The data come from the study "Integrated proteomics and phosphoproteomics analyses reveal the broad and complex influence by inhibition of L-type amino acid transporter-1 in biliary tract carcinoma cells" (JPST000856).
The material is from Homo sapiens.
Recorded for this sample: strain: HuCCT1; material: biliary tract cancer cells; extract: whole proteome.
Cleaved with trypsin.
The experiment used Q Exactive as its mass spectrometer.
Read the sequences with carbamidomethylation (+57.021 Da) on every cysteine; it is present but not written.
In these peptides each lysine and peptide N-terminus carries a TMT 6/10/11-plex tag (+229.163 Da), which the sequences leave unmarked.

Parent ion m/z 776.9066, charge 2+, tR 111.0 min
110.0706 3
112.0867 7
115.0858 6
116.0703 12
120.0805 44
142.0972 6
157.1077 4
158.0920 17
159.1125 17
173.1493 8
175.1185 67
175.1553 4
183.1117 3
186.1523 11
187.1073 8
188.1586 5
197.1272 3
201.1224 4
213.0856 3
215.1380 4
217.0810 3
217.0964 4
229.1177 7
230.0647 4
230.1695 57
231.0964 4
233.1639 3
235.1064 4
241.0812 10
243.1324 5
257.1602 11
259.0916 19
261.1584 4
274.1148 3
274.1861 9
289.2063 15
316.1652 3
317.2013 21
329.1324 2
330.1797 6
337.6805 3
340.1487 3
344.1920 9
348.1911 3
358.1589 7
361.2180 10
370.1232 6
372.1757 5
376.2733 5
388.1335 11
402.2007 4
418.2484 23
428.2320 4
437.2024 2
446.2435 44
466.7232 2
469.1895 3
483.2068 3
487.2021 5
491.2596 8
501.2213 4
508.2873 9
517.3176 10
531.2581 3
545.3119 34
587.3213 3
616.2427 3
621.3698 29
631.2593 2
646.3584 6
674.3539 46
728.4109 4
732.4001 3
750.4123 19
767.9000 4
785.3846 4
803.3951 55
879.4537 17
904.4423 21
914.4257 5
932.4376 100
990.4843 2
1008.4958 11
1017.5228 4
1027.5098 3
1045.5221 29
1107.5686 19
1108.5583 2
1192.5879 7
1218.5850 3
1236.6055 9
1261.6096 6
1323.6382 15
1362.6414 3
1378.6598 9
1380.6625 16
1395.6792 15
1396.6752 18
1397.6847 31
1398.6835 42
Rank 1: SQ(deam)VEEELFSVR (firm)
Chemical formula: C65[13C]4H110N15[15N]O24 | Error: +0.2 ppm | Share of listed intensity explained: 78% | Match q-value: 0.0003 | Source protein: Plectin (PLEC, Q15149) | Position in protein: 2361-2371 | Taxon: Homo sapiens
Peak annotations:
y1	175.1185
y2	274.1861
y3	361.2180
y4	508.2873
y5	621.3698
y6	750.4123
y7	879.4537
y8	1008.4958
y9	1107.5686
y10	1236.6055
b1	317.2013
b2	446.2435
b3	545.3119
b4	674.3539
b5	803.3951
b6	932.4376
b7	1045.5221
b8	1192.5879
y1-18	157.1077
y1-17	158.0920
y2-17	257.1602
y3-17	344.1920
y4-17	491.2596
y6-18	732.4001
y8-18	990.4843
b2-18	428.2320
b5-18	785.3846
b6-18	914.4257
b7-18	1027.5098
b9-18	1261.6096
a1	289.2063
a2	418.2484
a3	517.3176
a4	646.3584
a6	904.4423
a7	1017.5228
precursor-18^2	767.9000
int(SV-28)	159.1125
int(SV)	187.1073
int(Q(deam)V-28)	201.1224
int(EL-28)	215.1380
int(FS-18)	217.0964
int(Q(deam)V)	229.1177
int(EE-28)	231.0964
int(LF-28)	233.1639
int(FS)	235.1064
int(EE-18)	241.0812
int(EL)	243.1324
int(EE)	259.0916
int(LF)	261.1584
int(LFS-18)	330.1797
int(Q(deam)VE-18)	340.1487
int(LFS)	348.1911
int(Q(deam)VE)	358.1589
int(EEE-18)	370.1232
int(EEL)	372.1757
int(EEE)	388.1335
int(Q(deam)VEE)	487.2021
int(EEEL)	501.2213
immonium R-17	112.0867
immonium F	120.0805
cleaved tag	230.1695